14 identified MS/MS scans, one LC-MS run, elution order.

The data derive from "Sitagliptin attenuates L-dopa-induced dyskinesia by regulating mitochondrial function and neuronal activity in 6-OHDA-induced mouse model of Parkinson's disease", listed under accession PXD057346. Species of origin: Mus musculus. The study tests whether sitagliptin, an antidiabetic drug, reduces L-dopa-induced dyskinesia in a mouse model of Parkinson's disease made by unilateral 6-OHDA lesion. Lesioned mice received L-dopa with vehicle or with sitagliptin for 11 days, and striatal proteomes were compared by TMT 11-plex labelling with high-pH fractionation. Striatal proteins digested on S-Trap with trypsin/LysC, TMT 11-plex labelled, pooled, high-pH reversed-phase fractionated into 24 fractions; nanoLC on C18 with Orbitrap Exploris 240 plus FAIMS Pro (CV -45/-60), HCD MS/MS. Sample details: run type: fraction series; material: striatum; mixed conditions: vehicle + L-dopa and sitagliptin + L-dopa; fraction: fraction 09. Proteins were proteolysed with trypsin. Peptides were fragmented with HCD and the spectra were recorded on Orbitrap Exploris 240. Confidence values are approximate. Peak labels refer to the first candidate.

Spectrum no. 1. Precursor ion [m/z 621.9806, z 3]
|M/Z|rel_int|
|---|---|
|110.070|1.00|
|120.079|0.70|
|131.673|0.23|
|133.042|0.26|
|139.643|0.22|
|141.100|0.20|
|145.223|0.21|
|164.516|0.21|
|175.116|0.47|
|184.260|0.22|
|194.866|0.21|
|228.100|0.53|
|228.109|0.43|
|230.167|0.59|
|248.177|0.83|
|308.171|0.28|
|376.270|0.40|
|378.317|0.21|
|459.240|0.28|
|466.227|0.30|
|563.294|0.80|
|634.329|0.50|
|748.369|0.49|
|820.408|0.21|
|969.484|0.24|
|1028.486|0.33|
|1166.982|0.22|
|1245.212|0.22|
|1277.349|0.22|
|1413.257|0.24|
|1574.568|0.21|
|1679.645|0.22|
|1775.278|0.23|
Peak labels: y1+ = 175.116, y3+ = 459.240, y4++ = 308.171, b3+ = 563.294, b4+ = 634.329, b5+ = 748.369, y7-NH3++ = 466.227, y8-NH3+ = 1028.486, b8-H2O+ = 969.484, H immonium = 110.070, F immonium = 120.079, tag ion = 230.167
Match: (tmt)-GFEANAPAFDRHFR
Estimated confidence: strong, 90%
Molecular formula: C82[13C]4H123N24[15N]O22
Cleavages seen: 6 of 13
From protein: Synaptojanin-1 (Synj1, Q8CHC4)

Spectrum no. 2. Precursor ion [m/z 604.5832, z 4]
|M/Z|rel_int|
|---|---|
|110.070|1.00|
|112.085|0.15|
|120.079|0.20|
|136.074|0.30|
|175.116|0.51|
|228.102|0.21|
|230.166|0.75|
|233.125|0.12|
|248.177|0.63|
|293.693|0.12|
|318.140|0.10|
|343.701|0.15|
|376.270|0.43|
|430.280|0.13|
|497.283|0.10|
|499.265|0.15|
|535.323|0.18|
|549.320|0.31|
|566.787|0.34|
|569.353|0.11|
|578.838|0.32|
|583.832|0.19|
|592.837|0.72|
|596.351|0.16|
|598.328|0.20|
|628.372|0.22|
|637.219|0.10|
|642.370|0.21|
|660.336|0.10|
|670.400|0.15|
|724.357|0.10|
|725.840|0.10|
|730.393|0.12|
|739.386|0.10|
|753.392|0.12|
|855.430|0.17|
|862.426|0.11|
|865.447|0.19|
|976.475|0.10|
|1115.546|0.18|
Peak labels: y1+ = 175.116, y6++ = 343.701, y10++ = 566.787, y13++ = 724.357, b2+ = 430.280, b3++ = 293.693, b8++ = 549.320, b9++ = 592.837, b10++ = 642.370, y4-NH3+ = 499.265, y5-NH3+ = 598.328, y8-NH3+ = 855.430, y10-NH3+ = 1115.546, b3-NH3+ = 569.353, b4-NH3+ = 670.400, b9-H2O++ = 583.832, internal PYG = 318.140, R-NH3 immonium = 112.085, Y immonium = 136.074, tag ion = 230.166
Match: (tmt)-SLRTPLAESVPYGEAVANRR
Estimated confidence: strong, 90%
Molecular formula: C102[13C]4H176N31[15N]O32
Cleavages seen: 8 of 19
From protein: Protein phosphatase 1 regulatory subunit 21 (Ppp1r21, Q3TDD9)

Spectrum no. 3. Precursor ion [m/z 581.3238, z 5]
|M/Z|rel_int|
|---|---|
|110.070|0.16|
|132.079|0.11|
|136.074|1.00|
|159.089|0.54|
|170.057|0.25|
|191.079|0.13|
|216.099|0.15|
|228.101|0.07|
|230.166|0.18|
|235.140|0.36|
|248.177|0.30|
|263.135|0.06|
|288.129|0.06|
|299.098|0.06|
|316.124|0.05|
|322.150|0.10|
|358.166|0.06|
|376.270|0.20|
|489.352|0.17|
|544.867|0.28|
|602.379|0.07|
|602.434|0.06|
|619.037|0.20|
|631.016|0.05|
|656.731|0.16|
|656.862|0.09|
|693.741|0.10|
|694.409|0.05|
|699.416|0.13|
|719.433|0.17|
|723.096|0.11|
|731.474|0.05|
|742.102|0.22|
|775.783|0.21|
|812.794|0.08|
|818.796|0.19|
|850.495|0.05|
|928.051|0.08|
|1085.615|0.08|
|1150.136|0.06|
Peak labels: y1+ = 376.270, y2+ = 489.352, y3+ = 602.434, y4+ = 731.474, y5++ = 544.867, y6++ = 602.379, y8++ = 719.433, internal WE-CO = 288.129, internal WE = 316.124, internal TGAQ = 358.166, H immonium = 110.070, Y immonium = 136.074, W immonium = 159.089, tag ion = 230.166
Match: (tmt)-VYWETGAQITSPHDK(tmt)EILK(tmt)
Estimated confidence: strong, 90%
Molecular formula: C125[13C]12H215N28[15N]3O37
Cleavages seen: 7 of 18
From protein: Glucose 1,6-bisphosphate synthase (Pgm2l1, Q8CAA7)

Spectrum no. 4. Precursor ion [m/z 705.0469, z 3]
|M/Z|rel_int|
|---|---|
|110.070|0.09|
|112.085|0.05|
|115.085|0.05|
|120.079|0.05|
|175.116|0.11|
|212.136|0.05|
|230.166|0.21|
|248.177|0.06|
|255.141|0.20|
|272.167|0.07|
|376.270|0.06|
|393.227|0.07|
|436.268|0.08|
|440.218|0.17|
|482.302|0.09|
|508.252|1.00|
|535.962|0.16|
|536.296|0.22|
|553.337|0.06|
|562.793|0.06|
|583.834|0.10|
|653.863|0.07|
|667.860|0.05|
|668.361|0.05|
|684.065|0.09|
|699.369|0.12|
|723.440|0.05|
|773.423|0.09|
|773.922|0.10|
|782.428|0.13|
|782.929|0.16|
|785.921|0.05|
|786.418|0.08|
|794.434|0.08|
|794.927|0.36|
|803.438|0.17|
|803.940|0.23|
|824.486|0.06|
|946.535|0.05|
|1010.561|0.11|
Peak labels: y1+ = 175.116, y2+ = 272.167, y4+ = 482.302, y5+ = 553.337, y7+ = 723.440, y8+ = 824.486, y9+ = 1010.561, y10++ = 583.834, y14++ = 803.438, y14+++ = 535.962, b1+ = 393.227, b2+ = 508.252, y2-NH3+ = 255.141, y12-H2O++ = 667.860, y14-H2O++ = 794.434, y14-NH3++ = 794.927, prec-NH3+++ = 699.369, internal DPRA = 440.218, R-NH3 immonium = 112.085, tag ion = 230.166, y14+++ isotope = 536.296, y12-H2O++ isotope = 668.361, y14++ isotope = 803.940
Match: (tmt)-YDPRADRWTAVAPLPR
Estimated confidence: very strong, 99%
Molecular formula: C93[13C]4H150N27[15N]O25
Cleavages seen: 10 of 15
From protein: Kelch repeat and BTB domain-containing protein 11 (Kbtbd11, Q8BNW9)

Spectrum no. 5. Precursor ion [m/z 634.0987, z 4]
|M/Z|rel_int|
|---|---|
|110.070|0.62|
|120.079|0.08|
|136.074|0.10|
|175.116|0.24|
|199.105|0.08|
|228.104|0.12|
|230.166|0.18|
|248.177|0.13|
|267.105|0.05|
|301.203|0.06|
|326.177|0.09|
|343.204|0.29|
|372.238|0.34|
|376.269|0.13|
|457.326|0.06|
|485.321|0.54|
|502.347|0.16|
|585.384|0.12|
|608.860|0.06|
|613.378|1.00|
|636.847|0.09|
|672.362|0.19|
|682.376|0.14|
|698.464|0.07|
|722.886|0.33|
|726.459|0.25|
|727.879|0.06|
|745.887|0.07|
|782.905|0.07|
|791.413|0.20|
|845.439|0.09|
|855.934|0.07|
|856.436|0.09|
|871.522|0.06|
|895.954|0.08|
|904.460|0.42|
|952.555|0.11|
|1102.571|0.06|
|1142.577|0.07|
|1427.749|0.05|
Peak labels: y1+ = 175.116, y3+ = 343.204, y6+ = 682.376, y7+ = 845.439, y11++ = 636.847, y12++ = 672.362, y13++ = 722.886, y14++ = 791.413, y15++ = 855.934, y16++ = 904.460, b1+ = 301.203, b2+ = 372.238, b3+ = 485.321, b4+ = 613.378, b5+ = 726.459, b7+ = 952.555, y3-NH3+ = 326.177, y10-NH3+ = 1142.577, y13-NH3+ = 1427.749, y14-NH3++ = 782.905, y16-NH3++ = 895.954, a3+ = 457.326, a4+ = 585.384, a5+ = 698.464, internal EH = 267.105, H immonium = 110.070, Y immonium = 136.074, tag ion = 230.166, y15++ isotope = 856.436
Match: (tmt)-AALQIPEHTALGTRYPLEPAR
Estimated confidence: very strong, 99%
Molecular formula: C111[13C]4H186N31[15N]O32
Cleavages seen: 14 of 20
From protein: Protocadherin-16 (Dchs1, E9PVD3)

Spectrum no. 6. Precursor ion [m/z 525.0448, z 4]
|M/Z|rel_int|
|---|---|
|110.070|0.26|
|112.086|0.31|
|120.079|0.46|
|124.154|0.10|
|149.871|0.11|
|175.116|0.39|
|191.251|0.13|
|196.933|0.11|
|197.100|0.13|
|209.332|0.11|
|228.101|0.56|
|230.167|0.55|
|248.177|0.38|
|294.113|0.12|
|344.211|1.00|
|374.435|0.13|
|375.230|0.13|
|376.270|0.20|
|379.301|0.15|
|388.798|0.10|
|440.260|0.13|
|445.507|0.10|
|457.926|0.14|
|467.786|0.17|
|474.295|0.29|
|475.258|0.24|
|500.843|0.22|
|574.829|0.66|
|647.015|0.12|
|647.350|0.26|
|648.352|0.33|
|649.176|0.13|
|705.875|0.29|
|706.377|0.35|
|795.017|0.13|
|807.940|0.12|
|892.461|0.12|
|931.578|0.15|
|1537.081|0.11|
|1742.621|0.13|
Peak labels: y1+ = 175.116, y3+ = 375.230, y4+ = 474.295, y6++ = 344.211, y8++ = 475.258, b4++ = 467.786, b6++ = 574.829, b8++ = 705.875, R-NH3 immonium = 112.086, F immonium = 120.079, tag ion = 230.167, b8++ isotope = 706.377
Match: (tmt)-FK(tmt)AEVDFDGRVVTR
Estimated confidence: strong, 90%
Molecular formula: C89[13C]8H155N23[15N]2O26
Cleavages seen: 6 of 13
From protein: Proton-coupled zinc antiporter SLC30A9, mitochondrial (Slc30a9, Q5IRJ6)

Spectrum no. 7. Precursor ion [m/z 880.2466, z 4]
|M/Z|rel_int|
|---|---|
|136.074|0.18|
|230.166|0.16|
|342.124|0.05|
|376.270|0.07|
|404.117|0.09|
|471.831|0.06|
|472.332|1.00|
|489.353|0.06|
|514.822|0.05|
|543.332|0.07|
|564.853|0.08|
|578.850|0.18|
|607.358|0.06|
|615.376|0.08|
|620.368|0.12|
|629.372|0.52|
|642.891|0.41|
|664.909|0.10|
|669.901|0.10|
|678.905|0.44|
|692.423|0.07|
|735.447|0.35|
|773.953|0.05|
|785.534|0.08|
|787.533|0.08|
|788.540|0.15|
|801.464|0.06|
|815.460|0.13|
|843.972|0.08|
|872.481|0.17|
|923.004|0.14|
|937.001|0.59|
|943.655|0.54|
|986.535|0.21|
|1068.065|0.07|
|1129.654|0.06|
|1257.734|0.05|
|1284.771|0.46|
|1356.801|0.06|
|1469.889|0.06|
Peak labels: y1+ = 376.270, y2+ = 489.353, y4+ = 943.655, y4++ = 472.332, y7+ = 1284.771, y7++ = 642.891, y8++ = 692.423, y9++ = 773.953, b5++ = 514.822, b6++ = 543.332, b7++ = 578.850, b8+ = 1257.734, b8++ = 629.372, b9+ = 1356.801, b9++ = 678.905, b10+ = 1469.889, b10++ = 735.447, b11++ = 815.460, b12++ = 843.972, b13++ = 872.481, b14++ = 937.001, b15++ = 986.535, b16++ = 1068.065, b8-H2O++ = 620.368, b9-H2O++ = 669.901, internal PED = 342.124, internal C(cam)GGE = 404.117, Y immonium = 136.074, tag ion = 230.166
Match: (tmt)-LAK(tmt)EQGATVLC(cam)GGEVYVPEDPK(tmt)LK(tmt)
Estimated confidence: very strong, 99%
Molecular formula: C147[13C]16H269N33[15N]4O45S
Cleavages seen: 16 of 23
From protein: 4-trimethylaminobutyraldehyde dehydrogenase (Aldh9a1, Q9JLJ2)

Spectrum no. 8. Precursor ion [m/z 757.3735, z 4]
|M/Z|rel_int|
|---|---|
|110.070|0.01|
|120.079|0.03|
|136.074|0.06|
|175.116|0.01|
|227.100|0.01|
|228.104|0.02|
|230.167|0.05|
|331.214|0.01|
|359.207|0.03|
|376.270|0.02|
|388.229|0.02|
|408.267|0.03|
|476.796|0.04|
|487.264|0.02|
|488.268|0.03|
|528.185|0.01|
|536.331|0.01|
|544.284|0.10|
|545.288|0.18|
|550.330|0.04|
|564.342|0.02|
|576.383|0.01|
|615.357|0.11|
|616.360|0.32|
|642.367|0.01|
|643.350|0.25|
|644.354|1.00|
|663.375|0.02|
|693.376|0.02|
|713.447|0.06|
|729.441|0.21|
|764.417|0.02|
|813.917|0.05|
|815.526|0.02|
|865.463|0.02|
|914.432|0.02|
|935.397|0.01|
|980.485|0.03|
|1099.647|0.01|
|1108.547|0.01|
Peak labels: y1+ = 175.116, y4+ = 564.342, y5+ = 693.376, y6+ = 764.417, y7+ = 865.463, y8+ = 980.485, y9+ = 1108.547, b3+ = 815.526, b3++ = 408.267, b4++ = 476.796, b5+ = 1099.647, b5++ = 550.330, b7++ = 663.375, b10++ = 813.917, H immonium = 110.070, F immonium = 120.079, Y immonium = 136.074, tag ion = 230.167
Match: (tmt)-K(tmt)IDHFPEDADYEQDTAEYLLR
Estimated confidence: strong, 90%
Molecular formula: C130[13C]8H206N30[15N]2O44
Cleavages seen: 12 of 20
From protein: Voltage-dependent calcium channel gamma-3 subunit (Cacng3, Q9JJV5)

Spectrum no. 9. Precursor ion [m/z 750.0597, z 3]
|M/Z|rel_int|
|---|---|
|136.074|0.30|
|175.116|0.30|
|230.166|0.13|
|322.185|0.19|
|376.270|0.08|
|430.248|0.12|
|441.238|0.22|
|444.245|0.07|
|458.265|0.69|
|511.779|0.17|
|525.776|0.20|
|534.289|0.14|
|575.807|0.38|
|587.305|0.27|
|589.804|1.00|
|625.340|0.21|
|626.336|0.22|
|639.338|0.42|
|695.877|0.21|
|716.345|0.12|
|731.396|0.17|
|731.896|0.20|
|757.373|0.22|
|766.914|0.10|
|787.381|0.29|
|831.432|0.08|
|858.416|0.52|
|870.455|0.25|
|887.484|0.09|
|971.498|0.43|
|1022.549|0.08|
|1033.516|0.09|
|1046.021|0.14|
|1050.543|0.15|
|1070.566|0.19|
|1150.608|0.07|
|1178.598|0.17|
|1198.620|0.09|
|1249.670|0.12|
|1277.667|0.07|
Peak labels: y1+ = 175.116, y4+ = 458.265, y5+ = 587.305, y6+ = 716.345, y7+ = 787.381, y8+ = 858.416, y9+ = 971.498, y10+ = 1070.566, y11+ = 1198.620, b4++ = 322.185, b6+ = 887.484, b6++ = 444.245, b7+ = 1050.543, b7++ = 525.776, b8+ = 1178.598, b8++ = 589.804, b9+ = 1277.667, b9++ = 639.338, b10++ = 695.877, b11++ = 731.396, b12++ = 766.914, b13++ = 831.432, y4-NH3+ = 441.238, b4-NH3+ = 626.336, b5-NH3+ = 757.373, b6-NH3+ = 870.455, b7-NH3+ = 1033.516, a7+ = 1022.549, a8+ = 1150.608, a9+ = 1249.670, Y immonium = 136.074, tag ion = 230.166, b11++ isotope = 731.896
Match: (tmt)-AARDMLYQVLAAEEPSVR
Estimated confidence: very strong, 99%
Molecular formula: C95[13C]4H163N26[15N]O30S
Cleavages seen: 11 of 17
From protein: Sepiapterin reductase (Spr, Q64105)

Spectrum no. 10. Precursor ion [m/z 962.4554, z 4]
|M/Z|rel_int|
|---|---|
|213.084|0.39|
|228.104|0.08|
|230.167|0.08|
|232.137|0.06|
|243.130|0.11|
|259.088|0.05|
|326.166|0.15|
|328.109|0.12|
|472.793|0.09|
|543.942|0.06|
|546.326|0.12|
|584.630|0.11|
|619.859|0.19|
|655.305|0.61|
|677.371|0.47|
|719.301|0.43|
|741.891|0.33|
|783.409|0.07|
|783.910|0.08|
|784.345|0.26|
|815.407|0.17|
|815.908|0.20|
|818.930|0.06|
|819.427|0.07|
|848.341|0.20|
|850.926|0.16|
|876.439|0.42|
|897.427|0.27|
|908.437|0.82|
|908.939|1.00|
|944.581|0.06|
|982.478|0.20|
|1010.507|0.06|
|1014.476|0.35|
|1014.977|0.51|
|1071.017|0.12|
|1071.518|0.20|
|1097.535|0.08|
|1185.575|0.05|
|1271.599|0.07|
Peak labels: y2+ = 232.137, y6+ = 719.301, y7+ = 848.341, b4+ = 944.581, b4++ = 472.793, b5++ = 546.326, b6++ = 619.859, b7++ = 677.371, b8++ = 741.891, b9++ = 815.407, b10++ = 850.926, b11++ = 908.437, b13++ = 1014.476, b14++ = 1071.017, y6-CH4SO+ = 655.305, y7-CH4SO+ = 784.345, y8-CH4SO+ = 897.427, y9-CH4SO+ = 1010.507, y10-CH4SO+ = 1097.535, y12-CH4SO+ = 1271.599, internal PDL = 326.166, internal DPD = 328.109, tag ion = 230.167, b9++ isotope = 815.908, b11++ isotope = 908.939, b13++ isotope = 1014.977, b14++ isotope = 1071.518
Match: (tmt)-K(tmt)TQQFFDEM(ox)ADPDLLEESSSLLEPNEM(ox)GR
Estimated confidence: strong, 90%
Molecular formula: C159[13C]8H262N38[15N]2O59S2
Cleavages seen: 13 of 28

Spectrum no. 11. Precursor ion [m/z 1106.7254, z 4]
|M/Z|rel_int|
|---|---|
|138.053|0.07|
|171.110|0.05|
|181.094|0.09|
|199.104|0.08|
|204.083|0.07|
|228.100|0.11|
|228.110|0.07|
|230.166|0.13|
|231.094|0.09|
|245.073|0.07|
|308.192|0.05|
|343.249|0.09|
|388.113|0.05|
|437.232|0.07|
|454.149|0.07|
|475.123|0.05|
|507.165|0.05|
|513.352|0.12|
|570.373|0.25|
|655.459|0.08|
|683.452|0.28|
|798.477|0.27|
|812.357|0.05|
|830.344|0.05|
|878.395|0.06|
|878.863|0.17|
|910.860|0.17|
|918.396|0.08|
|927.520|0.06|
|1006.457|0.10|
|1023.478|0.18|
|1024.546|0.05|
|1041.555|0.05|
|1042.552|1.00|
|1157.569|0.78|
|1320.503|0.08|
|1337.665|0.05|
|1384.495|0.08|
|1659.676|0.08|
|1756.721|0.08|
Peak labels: y12+ = 1384.495, y16++ = 910.860, b1+ = 343.249, b3+ = 513.352, b4+ = 570.373, b5+ = 683.452, b6+ = 798.477, b7+ = 927.520, b8+ = 1042.552, b9+ = 1157.569, y8-CH4SO+ = 918.396, y12-CH4SO+ = 1320.503, y15-CH4SO+ = 1659.676, y16-CH4SO+ = 1756.721, y16-CH4SO++ = 878.863, b11-H2O+ = 1337.665, a5+ = 655.459, internal GL = 171.110, internal PT-H2O = 181.094, internal PT = 199.104, internal TE = 231.094, internal DE = 245.073, internal PPL = 308.192, internal PPLE = 437.232, internal DEDD = 475.123, tag ion = 230.166
Match: (tmt)-LGLGIDEDDPTVDDTSAAVTEEMPPLEGDDDTSRM(ox)EEVD
Estimated confidence: strong, 90%
Molecular formula: C178[13C]4H288N43[15N]O79S2
Cleavages seen: 10 of 38
From protein: Heat shock protein HSP 90-alpha (Hsp90aa1, P07901)

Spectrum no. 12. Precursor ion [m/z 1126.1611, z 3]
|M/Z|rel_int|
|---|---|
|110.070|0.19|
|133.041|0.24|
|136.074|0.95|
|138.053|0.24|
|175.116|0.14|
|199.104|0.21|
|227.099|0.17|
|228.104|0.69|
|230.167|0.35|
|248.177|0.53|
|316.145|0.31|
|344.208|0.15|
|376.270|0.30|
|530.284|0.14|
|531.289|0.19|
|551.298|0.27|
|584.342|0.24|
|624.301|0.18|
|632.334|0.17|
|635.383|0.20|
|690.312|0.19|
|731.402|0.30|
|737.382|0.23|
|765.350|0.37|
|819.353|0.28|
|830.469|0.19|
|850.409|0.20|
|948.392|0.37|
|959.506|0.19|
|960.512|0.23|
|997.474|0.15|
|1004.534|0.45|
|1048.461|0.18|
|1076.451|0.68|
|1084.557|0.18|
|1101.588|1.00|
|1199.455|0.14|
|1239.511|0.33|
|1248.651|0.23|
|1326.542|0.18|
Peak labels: y1+ = 175.116, y5+ = 624.301, y6+ = 737.382, y9+ = 1004.534, y10+ = 1101.588, y10++ = 551.298, y11+ = 1248.651, b1+ = 344.208, b2+ = 530.284, b3+ = 690.312, b4+ = 819.353, b5+ = 948.392, b6+ = 1076.451, b7+ = 1239.511, b8+ = 1326.542, y10-NH3+ = 1084.557, a6+ = 1048.461, C(cam) immonium = 133.041, Y immonium = 136.074, tag ion = 230.167
Match: (tmt)-NWC(cam)EEQYSGGC(cam)YTTYFPPGILTQYGR
Estimated confidence: very strong, 99%
Molecular formula: C149[13C]4H215N36[15N]O46S2
Cleavages seen: 14 of 25
From protein: Amine oxidase [flavin-containing] B (Maob, Q8BW75)

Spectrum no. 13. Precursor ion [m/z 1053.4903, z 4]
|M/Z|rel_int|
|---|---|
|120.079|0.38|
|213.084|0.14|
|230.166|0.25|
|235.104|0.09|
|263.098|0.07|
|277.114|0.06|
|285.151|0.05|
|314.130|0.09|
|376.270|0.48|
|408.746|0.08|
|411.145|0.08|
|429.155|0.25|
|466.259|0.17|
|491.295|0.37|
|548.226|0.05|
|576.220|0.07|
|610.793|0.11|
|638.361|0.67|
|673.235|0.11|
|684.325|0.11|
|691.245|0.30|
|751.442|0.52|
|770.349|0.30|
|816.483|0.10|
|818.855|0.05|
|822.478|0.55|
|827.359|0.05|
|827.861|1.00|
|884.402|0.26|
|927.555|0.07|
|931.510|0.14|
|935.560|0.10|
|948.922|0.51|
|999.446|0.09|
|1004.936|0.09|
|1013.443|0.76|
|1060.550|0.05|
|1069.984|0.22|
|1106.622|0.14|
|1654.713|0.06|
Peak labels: y1+ = 376.270, y2+ = 491.295, y3+ = 638.361, y4+ = 751.442, y5+ = 822.478, y6+ = 935.560, y8+ = 1106.622, b3+ = 816.483, b3++ = 408.746, b4+ = 931.510, b4++ = 466.259, b5+ = 1060.550, b6++ = 610.793, b7++ = 684.325, b9++ = 770.349, b10+ = 1654.713, b10++ = 827.861, b11++ = 884.402, b12++ = 948.922, b13++ = 1013.443, b14++ = 1069.984, b10-H2O++ = 818.855, b13-NH3++ = 1004.936, internal PD = 213.084, internal DF-CO = 235.104, internal DF = 263.098, internal FE = 277.114, internal GNL = 285.151, internal PDT = 314.130, internal PDTD = 429.155, internal PDTDF = 576.220, internal PDTDFD = 691.245, F immonium = 120.079, tag ion = 230.166
Match: (tmt)-NK(tmt)DDEC(cam)FGDDIEELPDTDFDFEGNLALFDK(tmt)
Estimated confidence: very strong, 99%
Molecular formula: C177[13C]12H279N38[15N]3O65S
Cleavages seen: 18 of 29
From protein: Enhancer of mRNA-decapping protein 3 (Edc3, Q8K2D3)

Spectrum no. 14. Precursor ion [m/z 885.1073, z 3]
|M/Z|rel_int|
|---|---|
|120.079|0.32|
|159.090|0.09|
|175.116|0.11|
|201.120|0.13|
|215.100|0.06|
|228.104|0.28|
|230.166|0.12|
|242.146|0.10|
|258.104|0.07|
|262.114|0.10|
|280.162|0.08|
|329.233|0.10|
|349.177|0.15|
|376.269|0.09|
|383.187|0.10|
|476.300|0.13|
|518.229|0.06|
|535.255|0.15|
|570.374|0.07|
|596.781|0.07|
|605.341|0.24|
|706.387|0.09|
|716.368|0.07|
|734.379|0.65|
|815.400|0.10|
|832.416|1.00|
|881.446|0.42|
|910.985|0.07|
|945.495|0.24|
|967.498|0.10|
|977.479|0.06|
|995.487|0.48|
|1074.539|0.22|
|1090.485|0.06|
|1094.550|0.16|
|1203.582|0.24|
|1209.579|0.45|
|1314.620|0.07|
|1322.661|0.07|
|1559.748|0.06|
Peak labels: y1+ = 175.116, y3+ = 349.177, y4+ = 535.255, y7+ = 832.416, y8+ = 945.495, y9+ = 1074.539, y10+ = 1203.582, y13+ = 1559.748, b1+ = 329.233, b2+ = 476.300, b3+ = 605.341, b4+ = 734.379, b5+ = 881.446, b6+ = 995.487, b7+ = 1094.550, b8+ = 1209.579, b9+ = 1322.661, y4-NH3+ = 518.229, y11-NH3+ = 1314.620, b4-H2O+ = 716.368, b6-H2O+ = 977.479, a4+ = 706.387, a6+ = 967.498, internal SL = 201.120, internal VD = 215.100, internal LQ = 242.146, internal QE = 258.104, internal FN = 262.114, F immonium = 120.079, W immonium = 159.090, tag ion = 230.166
Match: (tmt)-VFEEFNVDLQEELPSLWSSR
Estimated confidence: very strong, 99%
Molecular formula: C118[13C]4H182N27[15N]O38
Cleavages seen: 16 of 19